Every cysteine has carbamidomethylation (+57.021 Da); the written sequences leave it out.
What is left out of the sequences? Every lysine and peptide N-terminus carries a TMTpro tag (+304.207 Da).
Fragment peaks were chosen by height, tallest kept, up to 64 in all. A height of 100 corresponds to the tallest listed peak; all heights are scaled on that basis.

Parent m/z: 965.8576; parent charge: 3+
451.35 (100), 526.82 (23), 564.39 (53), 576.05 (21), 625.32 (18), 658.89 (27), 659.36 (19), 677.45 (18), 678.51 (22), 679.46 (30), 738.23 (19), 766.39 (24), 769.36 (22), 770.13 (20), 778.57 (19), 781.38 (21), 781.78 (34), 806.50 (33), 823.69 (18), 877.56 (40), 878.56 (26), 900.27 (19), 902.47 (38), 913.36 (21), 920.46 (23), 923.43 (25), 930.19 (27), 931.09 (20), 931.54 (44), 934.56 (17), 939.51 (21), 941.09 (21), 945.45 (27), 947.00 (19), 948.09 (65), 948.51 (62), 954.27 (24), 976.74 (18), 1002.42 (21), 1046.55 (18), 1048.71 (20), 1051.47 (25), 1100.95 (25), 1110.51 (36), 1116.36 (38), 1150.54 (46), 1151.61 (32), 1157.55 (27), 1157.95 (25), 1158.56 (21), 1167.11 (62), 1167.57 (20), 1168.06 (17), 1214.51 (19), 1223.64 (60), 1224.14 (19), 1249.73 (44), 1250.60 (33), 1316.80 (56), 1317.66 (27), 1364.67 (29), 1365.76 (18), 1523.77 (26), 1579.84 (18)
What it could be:
- AAGDVDFAVVDGTGPGDAVAELLK | 0.99
PTMs: only the fixed ones; Calculated monoisotopic mass: 2894.5522 Da; Precursor error: -0.4 ppm; Matched intensity: 42%; Backbone bonds with an ion: 12 of 23; From protein: Carrier domain-containing protein (KY5_2298c, A0A291Q723); Location: 1034-1057; Taxon: Streptomyces formicae; Observed mass: 2894.551 Da
Explained peaks:
451.35 100 y1
526.82 23 ?
564.39 53 y2
576.05 21 ?
625.32 18 ?
658.89 27 y10++
659.36 19 ?
677.45 18 y3
678.51 22 ?
679.46 30 ?
738.23 19 y12++
766.39 24 y13++
769.36 22 ?
770.13 20 ?
778.57 19 ?
781.38 21 b14-H2O++
781.78 34 ?
806.50 33 y4
823.69 18 ?
877.56 40 y5
878.56 26 y5 13C
900.27 19 ?
902.47 38 ?
913.36 21 ?
920.46 23 ?
923.43 25 y16++
930.19 27 ?
931.09 20 ?
931.54 44 ?
934.56 17 ?
939.51 21 ?
941.09 21 ?
945.45 27 ?
947.00 19 ?
948.09 65 ?
948.51 62 ?
954.27 24 ?
976.74 18 y6
1002.42 21 ?
1046.55 18 ?
1048.71 20 ?
1051.47 25 b8
1100.95 25 ?
1110.51 36 b21++
1116.36 38 ?
1150.54 46 b9
1151.61 32 b9 13C
1157.55 27 b22-H2O++
1157.95 25 ?
1158.56 21 ?
1167.11 62 ?
1167.57 20 ?
1168.06 17 ?
1214.51 19 ?
1223.64 60 ?
1224.14 19 ?
1249.73 44 b10
1250.60 33 b10 13C
1316.80 56 y10
1317.66 27 y10 13C
1364.67 29 b11
1365.76 18 b11 13C
1523.77 26 ?
1579.84 18 b14

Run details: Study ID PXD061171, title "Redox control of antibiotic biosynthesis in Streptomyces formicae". The sample comes from Streptomyces formicae. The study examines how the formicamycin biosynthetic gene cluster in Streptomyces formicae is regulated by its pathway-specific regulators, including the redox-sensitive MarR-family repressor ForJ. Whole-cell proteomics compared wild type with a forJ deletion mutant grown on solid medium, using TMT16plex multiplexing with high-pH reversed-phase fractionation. Protease used: trypsin. MS2 spectra: CID, acquired on Orbitrap Eclipse. Fragment masses are of low resolution, good to about 0.5 m/z.